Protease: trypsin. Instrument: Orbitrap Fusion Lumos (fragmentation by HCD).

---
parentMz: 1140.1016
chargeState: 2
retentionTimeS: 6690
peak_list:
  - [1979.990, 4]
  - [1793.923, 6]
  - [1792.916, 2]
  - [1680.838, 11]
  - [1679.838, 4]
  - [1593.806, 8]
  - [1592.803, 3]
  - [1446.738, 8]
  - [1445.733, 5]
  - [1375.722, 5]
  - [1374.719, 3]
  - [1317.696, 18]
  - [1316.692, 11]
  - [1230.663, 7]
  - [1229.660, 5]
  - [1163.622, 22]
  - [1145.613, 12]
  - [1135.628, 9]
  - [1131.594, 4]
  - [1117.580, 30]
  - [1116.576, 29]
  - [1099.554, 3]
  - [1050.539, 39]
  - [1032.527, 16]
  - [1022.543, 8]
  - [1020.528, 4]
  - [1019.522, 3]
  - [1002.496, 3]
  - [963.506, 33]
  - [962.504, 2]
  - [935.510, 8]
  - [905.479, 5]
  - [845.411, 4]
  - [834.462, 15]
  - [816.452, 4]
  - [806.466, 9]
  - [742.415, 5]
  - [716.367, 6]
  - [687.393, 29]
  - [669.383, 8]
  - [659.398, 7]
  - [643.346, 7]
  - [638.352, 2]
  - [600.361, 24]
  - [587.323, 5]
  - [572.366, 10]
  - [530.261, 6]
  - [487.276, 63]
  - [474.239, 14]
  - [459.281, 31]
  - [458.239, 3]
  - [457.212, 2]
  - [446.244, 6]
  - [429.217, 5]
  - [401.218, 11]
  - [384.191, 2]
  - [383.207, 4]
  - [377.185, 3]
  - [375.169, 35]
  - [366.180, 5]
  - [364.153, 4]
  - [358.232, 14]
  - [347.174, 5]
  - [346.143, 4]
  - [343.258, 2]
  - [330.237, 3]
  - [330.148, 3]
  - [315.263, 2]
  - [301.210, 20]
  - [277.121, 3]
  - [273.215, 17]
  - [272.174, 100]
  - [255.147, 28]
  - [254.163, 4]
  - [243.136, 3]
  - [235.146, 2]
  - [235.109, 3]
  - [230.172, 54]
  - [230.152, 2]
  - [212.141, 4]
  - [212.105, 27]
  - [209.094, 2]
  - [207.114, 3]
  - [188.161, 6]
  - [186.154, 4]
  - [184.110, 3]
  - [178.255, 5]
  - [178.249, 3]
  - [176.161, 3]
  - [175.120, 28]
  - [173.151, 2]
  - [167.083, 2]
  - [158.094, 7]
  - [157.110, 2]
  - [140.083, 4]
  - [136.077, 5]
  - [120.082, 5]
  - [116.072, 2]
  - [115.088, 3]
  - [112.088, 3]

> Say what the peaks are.
y_1 +R 175.120
y_2 +P 272.174
y_3 +E 401.218
y_4 +E 530.261
y_5 +L 643.346
y_6 +V 742.415
y_7 +Y 905.479
y_8 +N 1019.522
y_9 +P 1116.576
y_10 +L 1229.660
y_11 +S 1316.692
y_12 +E 1445.733
y_13 +F 1592.803
y_14 +S 1679.838
y_15 +L 1792.916
b_1 +[+229.1629]-A 301.210
b_2 +G 358.232
b_3 +E 487.276
b_4 +L 600.361
b_5 +S 687.393
b_6 +F 834.462
b_7 +E 963.506
b_8 +S 1050.539
b_9 +L 1163.622
b_11 +PN 1374.719
y_1-18 157.110
y_1-17 158.094
y_2-18 254.163
y_2-17 255.147
y_3-18 383.207
y_3-17 384.191
y_8-17 1002.496
y_9-17 1099.554
b_5-18 669.383
b_6-18 816.452
b_8-18 1032.527
b_9-18 1145.613
a_1 273.215
a_2 330.237
a_3 459.281
a_4 572.366
a_5 659.398
a_6 806.466
a_7 935.510
a_8 1022.543
a_9 1135.628
p-17^2 1131.594
int(PN-28) 184.110
int(SF-28) 207.114
int(PN) 212.105
int(SF) 235.109
int(EL) 243.136
int(FE) 277.121
int(SFE-18) 346.143
int(SFE) 364.153
int(PNY) 375.169
int(NYV) 377.185
int(PNYV) 474.239
int(PNYVL) 587.323
int(PNYVLE) 716.367
immonium R-17 112.088
immonium F 120.082
immonium Y 136.077
tag ion 230.172
y_9 M+1 1117.580
y_10 M+1 1230.663
b_11 M+1 1375.722
y_12 M+1 1446.738

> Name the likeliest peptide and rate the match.
#1 [+229.1629]-AGELSFESLPNYVLEEPR, 99%

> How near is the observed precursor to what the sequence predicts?
Calc. m/z 1140.0915, error +8.9 ppm.

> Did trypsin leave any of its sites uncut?
None.

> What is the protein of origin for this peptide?
Arginine--tRNA ligase (argS, B8FZ89), residues 25 to 42.